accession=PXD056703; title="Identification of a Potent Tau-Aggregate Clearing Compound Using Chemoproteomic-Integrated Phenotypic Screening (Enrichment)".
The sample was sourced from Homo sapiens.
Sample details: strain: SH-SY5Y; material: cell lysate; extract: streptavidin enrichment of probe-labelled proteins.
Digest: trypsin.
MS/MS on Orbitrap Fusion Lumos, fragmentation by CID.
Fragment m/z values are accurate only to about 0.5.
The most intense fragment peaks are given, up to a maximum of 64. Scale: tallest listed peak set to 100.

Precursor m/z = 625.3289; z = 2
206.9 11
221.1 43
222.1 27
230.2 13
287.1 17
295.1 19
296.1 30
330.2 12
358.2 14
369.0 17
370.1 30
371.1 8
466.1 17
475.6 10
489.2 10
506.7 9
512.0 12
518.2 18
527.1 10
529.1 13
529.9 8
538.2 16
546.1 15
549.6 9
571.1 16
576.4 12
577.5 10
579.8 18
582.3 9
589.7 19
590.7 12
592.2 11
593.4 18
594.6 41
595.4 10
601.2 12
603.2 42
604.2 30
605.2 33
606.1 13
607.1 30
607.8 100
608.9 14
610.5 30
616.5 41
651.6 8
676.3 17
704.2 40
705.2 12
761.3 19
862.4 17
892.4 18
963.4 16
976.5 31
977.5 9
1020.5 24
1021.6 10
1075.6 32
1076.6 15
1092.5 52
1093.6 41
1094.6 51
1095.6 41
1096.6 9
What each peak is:
489.2 y4
546.1 y5
892.4 y8
963.4 y9
287.1 b1
358.2 b2
518.2 b3
605.2 b4
704.2 b5
761.3 b6
862.4 b7
976.5 b8
1075.6 b9
370.1 y3-H2O
330.2 a2
616.5 p-H2O 2+
606.1 b4 isotope
705.2 b5 isotope
977.5 b8 isotope
1076.6 b9 isotope
Rank 1: (+229.16)-GAC(+57.02)SVGTNVR, confident, 99%
Modifications: a TMT 6/10/11-plex tag on the N-terminus and carbamidomethylation on C3
Molecular formula: C47[13C]4H89N16[15N]O17S
Theoretical neutral mass: 1248.6448 Da
Mass error: -1.2 ppm
Intensity explained: 30%
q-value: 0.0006
Source protein: Tubulin-specific chaperone D (TBCD, Q9BTW9)
Taxon: Homo sapiens
Observed mass: 1248.643 Da
Order taken from the database: none